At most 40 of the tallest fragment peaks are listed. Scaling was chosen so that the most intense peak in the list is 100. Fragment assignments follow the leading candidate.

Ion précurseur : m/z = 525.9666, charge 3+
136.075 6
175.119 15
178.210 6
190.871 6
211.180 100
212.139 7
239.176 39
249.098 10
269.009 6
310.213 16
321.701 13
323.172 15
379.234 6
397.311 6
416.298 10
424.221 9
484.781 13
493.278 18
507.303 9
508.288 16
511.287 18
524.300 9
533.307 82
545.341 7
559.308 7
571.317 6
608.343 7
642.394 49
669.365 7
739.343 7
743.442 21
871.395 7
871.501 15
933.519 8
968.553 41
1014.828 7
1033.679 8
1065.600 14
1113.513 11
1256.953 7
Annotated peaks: y1 = 175.119; a2 = 211.180; b2 = 239.176; b3 = 310.213; y5(2+) = 321.701; internal-PPQ = 323.172; b4-H2O = 379.234; y3 = 416.298; internal-PPQT = 424.221; y8(2+) = 484.781; b5-H2O = 493.278; b5 = 511.287; y9-H2O(2+) = 524.300; y9(2+) = 533.307; y4 = 545.341; b6 = 608.343; y5 = 642.394; y12(2+) = 669.365; y6 = 743.442; y7 = 871.501; y8 = 968.553; y9 = 1065.600
First choice: [Delta:H(2)C(2)]-LVASNPPQTPEIKR
Certainty: fairly confident
Monoisotopic mass: 1574.8780 Da | Mass error: -0.0 ppm | Intensity explained: 79% | Bond coverage: 10 of 13 | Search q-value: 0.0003 | Source protein: VWFA domain-containing protein (Fjoh_2058, A5FI82) | Taxon: Flavobacterium johnsoniae | Measured neutral mass: 1574.878 Da

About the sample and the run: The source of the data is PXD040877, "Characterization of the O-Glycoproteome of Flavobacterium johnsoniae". Sample origin: Flavobacterium johnsoniae UW101. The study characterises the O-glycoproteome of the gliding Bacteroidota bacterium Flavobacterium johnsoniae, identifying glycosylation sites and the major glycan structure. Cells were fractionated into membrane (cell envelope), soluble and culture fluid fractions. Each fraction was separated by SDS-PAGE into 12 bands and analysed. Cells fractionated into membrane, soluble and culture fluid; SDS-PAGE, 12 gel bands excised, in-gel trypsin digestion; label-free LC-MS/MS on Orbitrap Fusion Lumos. Digestion was done with trypsin. MS/MS acquired on Orbitrap Fusion Lumos.